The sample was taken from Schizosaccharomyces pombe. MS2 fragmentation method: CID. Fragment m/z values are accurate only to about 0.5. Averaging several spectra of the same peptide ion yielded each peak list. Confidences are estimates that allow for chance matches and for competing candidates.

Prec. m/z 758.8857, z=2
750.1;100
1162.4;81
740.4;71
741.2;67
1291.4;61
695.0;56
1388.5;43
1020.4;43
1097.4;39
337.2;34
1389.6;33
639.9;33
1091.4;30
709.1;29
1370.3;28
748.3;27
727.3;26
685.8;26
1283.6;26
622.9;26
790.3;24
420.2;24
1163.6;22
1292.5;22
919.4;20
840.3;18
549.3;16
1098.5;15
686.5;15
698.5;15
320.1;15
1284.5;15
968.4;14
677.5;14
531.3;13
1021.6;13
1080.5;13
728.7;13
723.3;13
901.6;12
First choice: KPEAATELQEWSK (prob. 0.99)
PTMs: none | Chemical formula: C67H105N17O23 | Residues whose order the peaks leave open: S12-K13
Fragment annotation: 420.2 -> y3, 549.3 -> y4, 790.3 -> y6, 919.4 -> y7, 1020.4 -> y8, 1091.4 -> y9, 1162.4 -> y10, 1291.4 -> y11, 1388.5 -> y12, 695.0 -> y12^2, 727.3 -> b7, 840.3 -> b8, 968.4 -> b9, 1097.4 -> b10, 1283.6 -> b11, 337.2 -> b3-18, 709.1 -> b7-18, 1080.5 -> b10-17, 685.8 -> b12^2 or y12-18^2, 750.1 -> precursor-18^2, 1021.6 -> y8+i, 1098.5 -> b10+i, 1163.6 -> y10+i, 1284.5 -> b11+i, 1292.5 -> y11+i, 1389.6 -> y12+i